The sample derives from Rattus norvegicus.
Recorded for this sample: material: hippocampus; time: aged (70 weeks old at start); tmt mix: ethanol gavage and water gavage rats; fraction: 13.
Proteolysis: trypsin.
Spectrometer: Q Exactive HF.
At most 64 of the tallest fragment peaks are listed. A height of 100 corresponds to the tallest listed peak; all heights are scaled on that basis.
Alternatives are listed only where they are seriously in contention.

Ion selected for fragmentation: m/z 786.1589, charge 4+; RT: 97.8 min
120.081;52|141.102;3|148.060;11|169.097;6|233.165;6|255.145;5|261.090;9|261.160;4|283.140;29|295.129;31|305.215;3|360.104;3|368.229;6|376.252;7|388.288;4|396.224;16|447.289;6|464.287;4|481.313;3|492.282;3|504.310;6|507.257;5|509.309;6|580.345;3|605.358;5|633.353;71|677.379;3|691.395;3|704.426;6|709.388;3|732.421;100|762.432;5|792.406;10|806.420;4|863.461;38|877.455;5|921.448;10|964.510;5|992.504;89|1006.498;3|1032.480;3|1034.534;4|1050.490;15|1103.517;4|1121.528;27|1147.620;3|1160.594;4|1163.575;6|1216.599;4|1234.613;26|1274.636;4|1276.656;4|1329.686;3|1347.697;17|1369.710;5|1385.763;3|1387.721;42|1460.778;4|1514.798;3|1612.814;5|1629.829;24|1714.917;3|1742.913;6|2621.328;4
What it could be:
1. (tmtpro)-AAGEVMEPANLLAEEK(tmtpro)DEDLLFE (near certain)
Modifications: a TMTpro tag on the N-terminus and a TMTpro tag on K16
Mass error: -0.6 ppm
Protein: V-type proton ATPase subunit D (Atp6v1d, A0A8I6A161)
Residues: 225-247
Neutral mass: 3140.606 Da
Matched peaks:
732.421 → b5
992.504 → b7
633.353 → b4
120.081 → imm. F
1387.721 → b11
863.461 → b6
295.129 → y2
283.140 → int(PAN)
396.224 → int(PANL)
148.060 → y1
792.406 → int(K(tmtpro)DED)
261.090 → int(ME)
376.252 → b1
704.426 → a5
504.310 → b3
447.289 → b2
169.097 → int(PA)
509.309 → int(PANLL)
233.165 → int(LF-28)
964.510 → a7
762.432 → int(AEEK(tmtpro))
605.358 → a4
1369.710 → b11-18
261.160 → int(LF)
2621.328 → b19
1160.594 → b9
806.420 → int(EEK(tmtpro)D)
1274.636 → b10
141.102 → int(PA-28)
677.379 → int(EK(tmtpro)D)
580.345 → int(PANLLA)
360.104 → int(DED)
305.215 → whole tag
691.395 → int(EEK(tmtpro))